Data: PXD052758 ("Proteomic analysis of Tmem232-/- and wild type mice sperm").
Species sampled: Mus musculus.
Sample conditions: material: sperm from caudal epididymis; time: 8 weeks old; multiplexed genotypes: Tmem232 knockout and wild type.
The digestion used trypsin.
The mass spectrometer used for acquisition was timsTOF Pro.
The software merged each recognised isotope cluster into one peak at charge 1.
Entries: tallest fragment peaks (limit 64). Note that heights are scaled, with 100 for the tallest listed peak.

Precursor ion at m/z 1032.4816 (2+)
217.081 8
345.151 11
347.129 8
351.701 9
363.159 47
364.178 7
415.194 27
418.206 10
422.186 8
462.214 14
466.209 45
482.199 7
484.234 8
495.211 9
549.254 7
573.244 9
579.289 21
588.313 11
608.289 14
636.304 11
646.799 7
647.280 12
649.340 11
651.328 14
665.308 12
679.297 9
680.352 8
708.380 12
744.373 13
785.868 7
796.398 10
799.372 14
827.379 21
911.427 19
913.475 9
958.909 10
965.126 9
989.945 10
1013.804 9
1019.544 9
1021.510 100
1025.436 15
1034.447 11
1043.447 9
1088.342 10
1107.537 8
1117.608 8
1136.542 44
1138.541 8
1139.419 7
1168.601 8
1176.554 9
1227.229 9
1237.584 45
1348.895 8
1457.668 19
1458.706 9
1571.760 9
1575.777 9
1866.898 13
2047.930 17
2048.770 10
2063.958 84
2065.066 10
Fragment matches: 1021.510 -> y8, 2063.958 -> p, 363.159 -> b3, 1237.584 -> y10, 1136.542 -> y9, 827.379 -> b7, 1457.668 -> y12, 1025.436 -> b9-H2O, 799.372 -> a7, 647.280 -> b6-NH3, 649.340 -> y5, 345.151 -> b3-H2O, 796.398 -> y6, 1043.447 -> b9, 785.868 -> y13(2+)
Proposed sequence: FTNMLGYTDPQFTELMR
Confidence in the match: very strong, 99%
Runners-up: none
Mods: none | Calculated monoisotopic mass: 2062.9492 Da | Mass error: -0.3 ppm | Observed mass: 2062.949 Da